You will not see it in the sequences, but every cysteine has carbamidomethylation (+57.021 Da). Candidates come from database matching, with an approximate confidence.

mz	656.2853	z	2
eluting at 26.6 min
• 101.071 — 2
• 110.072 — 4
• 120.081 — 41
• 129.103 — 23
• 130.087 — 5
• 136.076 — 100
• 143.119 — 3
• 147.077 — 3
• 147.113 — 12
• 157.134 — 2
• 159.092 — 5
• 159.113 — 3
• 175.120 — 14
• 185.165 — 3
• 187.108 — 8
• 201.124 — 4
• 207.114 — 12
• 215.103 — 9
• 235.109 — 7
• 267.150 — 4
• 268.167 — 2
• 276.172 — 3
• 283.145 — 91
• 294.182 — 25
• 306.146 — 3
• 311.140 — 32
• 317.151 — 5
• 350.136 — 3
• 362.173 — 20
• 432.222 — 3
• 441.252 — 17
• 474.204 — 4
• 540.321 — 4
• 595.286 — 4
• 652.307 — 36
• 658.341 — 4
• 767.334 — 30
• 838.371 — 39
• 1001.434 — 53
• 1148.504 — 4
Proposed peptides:
1) YFYADGYQER (firm)
Mods: none; Chemical formula: C61H78N14O19; Monoisotopic mass: 1310.5568 Da; Error: -0.5 ppm; Intensity explained: 74%; Residues the ladder does not order: Q8-E9
Fragment assignments:
• 101.071 — 2 Imm-Q
• 110.072 — 4 unknown
• 120.081 — 41 Imm-F
• 129.103 — 23 unknown
• 130.087 — 5 unknown
• 136.076 — 100 Imm-Y
• 143.119 — 3 unknown
• 147.077 — 3 unknown
• 147.113 — 12 unknown
• 157.134 — 2 unknown
• 159.092 — 5 unknown
• 159.113 — 3 unknown
• 175.120 — 14 y1
• 185.165 — 3 unknown
• 187.108 — 8 unknown
• 201.124 — 4 unknown
• 207.114 — 12 internal-YA-28
• 215.103 — 9 unknown
• 235.109 — 7 internal-YA
• 267.150 — 4 unknown
• 268.167 — 2 unknown
• 276.172 — 3 unknown
• 283.145 — 91 a2
• 294.182 — 25 unknown
• 306.146 — 3 unknown
• 311.140 — 32 b2
• 317.151 — 5 unknown
• 350.136 — 3 internal-YAD
• 362.173 — 20 unknown
• 432.222 — 3 y3
• 441.252 — 17 unknown
• 474.204 — 4 b3
• 540.321 — 4 unknown
• 595.286 — 4 y4
• 652.307 — 36 y5
• 658.341 — 4 unknown
• 767.334 — 30 y6
• 838.371 — 39 y7
• 1001.434 — 53 y8
• 1148.504 — 4 y9

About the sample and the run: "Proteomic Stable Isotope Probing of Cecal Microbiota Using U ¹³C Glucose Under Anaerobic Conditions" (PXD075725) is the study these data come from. Proteomic stable isotope probing was used to identify active members of mouse cecal microbiota that assimilate carbon from glucose. Cecal microbiota were incubated anaerobically in deoxygenated M9 medium with 100% U-13C glucose, and proteins were analysed by metaproteomics to measure 13C incorporation. The sample: organism: mouse cecal microbiota; treatment: 100% U-13C glucose labelling; medium: deoxygenated M9 medium with 0.3 g/L sodium thioglycolate; setting: anaerobic incubation. Peptides were produced with trypsin as the protease. Instrument = Orbitrap Fusion Lumos; fragmentation = HCD.